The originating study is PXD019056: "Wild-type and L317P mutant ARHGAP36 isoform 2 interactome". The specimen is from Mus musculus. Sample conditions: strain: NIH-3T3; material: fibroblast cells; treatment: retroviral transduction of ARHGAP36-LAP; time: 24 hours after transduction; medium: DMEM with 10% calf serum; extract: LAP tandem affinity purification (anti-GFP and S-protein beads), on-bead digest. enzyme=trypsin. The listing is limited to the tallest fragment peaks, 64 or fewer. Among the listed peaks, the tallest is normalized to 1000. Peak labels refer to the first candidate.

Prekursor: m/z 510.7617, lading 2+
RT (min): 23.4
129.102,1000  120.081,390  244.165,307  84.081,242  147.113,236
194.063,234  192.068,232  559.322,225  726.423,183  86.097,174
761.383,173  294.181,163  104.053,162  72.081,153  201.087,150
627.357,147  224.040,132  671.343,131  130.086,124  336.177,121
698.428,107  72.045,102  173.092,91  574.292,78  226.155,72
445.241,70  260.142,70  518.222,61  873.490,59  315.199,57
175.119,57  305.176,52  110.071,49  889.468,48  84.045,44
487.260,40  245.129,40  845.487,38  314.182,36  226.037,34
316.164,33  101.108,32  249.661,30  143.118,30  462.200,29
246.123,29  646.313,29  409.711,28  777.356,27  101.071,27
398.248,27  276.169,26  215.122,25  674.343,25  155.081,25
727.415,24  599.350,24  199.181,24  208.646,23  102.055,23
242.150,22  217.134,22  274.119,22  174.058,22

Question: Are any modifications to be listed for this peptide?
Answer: No, none.

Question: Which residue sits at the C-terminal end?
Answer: Lysine (K).

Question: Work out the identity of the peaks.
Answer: 84.081: immonium K-NH3 | 101.108: immonium K | 104.053: immonium M | 120.081: immonium F | 129.102: y1-H2O | 130.086: y1-NH3 | 147.113: y1 | 226.155: y2-H2O | 244.165: y2 | 260.142: b2 | 315.199: y3 | 316.164: internal PFA | 445.241: y8++ | 462.200: b4 | 559.322: y5 | 674.343: y6 | 761.383: y7 | 777.356: b7 | 889.468: y8

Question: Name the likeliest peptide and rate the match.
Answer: MKSDPFAPK, 99%
Apparently also in the isolation window: RLQTQVFK (2+), giving 294.181: y2 | 398.248: b3 | 627.357: b5 | 726.423: b6 | 873.490: b7